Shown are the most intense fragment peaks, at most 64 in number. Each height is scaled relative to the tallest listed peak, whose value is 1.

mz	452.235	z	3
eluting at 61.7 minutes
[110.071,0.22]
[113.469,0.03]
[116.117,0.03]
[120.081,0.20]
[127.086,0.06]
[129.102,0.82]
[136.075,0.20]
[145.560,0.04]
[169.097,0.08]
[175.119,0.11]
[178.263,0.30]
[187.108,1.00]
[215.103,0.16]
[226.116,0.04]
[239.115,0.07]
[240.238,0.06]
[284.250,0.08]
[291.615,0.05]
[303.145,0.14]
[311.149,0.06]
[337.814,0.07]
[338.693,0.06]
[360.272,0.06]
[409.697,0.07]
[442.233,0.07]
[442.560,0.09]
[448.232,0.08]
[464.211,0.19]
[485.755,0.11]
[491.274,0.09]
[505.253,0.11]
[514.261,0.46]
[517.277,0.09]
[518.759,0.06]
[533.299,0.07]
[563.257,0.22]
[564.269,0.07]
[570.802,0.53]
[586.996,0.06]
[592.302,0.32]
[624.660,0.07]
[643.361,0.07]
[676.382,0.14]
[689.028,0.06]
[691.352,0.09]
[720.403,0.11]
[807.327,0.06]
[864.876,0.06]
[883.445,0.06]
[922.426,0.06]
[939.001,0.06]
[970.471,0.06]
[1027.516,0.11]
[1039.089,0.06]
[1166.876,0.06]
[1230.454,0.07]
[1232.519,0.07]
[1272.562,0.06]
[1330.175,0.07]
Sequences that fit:
1. DVIGSYKKWCR | high
Elemental formula: C61H95N17O16S
Calculated monoisotopic mass: 1353.6863 Da
Matched intensity: 43%
Backbone bonds with an ion: 8 of 10
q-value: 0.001
Protein match: Necdin (NDN, Q99608)
Species: Homo sapiens
Peak labels: 136.075: Imm-Y, 175.119: y1, 187.108: a2, 215.103: b2, 442.233: y6^2, 464.211: y3, 485.755: y7^2, 505.253: y8-H2O^2, 514.261: y8^2, 570.802: y9^2, 592.302: y4, 720.403: y5, 1027.516: y8

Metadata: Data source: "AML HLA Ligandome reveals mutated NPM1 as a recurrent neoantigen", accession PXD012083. Sample organism: Homo sapiens. Take into account that no protease digestion was applied to these peptides. MS2 fragmentation method: HCD.